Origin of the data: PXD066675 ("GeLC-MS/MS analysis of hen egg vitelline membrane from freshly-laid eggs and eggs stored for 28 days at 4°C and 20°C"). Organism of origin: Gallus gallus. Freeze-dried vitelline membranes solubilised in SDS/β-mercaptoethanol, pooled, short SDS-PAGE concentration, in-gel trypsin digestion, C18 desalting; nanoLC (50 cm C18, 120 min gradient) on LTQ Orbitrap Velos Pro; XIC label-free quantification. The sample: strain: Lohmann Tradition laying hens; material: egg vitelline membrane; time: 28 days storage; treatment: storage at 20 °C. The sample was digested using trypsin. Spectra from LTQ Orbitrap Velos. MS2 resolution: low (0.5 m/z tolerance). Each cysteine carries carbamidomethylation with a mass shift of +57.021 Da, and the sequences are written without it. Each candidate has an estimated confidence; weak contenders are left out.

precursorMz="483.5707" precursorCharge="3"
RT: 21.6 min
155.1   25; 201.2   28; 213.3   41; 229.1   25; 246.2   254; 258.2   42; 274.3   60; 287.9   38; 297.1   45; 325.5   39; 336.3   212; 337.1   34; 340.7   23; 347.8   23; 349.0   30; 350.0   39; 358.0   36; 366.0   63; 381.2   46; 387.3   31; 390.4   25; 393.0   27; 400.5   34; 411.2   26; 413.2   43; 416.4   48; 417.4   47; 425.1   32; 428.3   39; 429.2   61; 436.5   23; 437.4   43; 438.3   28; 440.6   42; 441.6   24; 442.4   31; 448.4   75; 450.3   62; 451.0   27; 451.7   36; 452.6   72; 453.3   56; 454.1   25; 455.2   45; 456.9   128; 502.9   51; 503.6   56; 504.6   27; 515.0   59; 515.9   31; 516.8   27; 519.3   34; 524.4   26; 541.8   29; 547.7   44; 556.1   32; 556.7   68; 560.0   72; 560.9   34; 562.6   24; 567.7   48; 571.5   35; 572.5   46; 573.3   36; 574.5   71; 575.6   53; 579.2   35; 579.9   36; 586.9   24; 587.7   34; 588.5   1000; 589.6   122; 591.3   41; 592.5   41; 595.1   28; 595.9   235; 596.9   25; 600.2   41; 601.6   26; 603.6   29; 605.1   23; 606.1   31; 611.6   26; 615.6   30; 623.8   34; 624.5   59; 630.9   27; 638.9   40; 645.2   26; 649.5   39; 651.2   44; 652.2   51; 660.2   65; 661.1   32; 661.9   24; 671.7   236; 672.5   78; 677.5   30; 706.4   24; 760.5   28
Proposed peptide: CIGNM[+15.9949]GEPASLKR (confident)
Modifications: oxidation on M5
Chemical formula: C58H101N19O20S2
Precursor mass error: -0.6 ppm
Share of listed intensity explained: 31%
Backbone bonds with an ion: 3 of 12
Residues whose order the peaks leave open: C1-I2, G3-E7, P8-S10, L11-R13
Interpreted peaks: 246.2 = a2, 274.3 = b2, 336.3 = y6 2+, 416.4 = y3, 588.5 = y11 2+, 671.7 = y6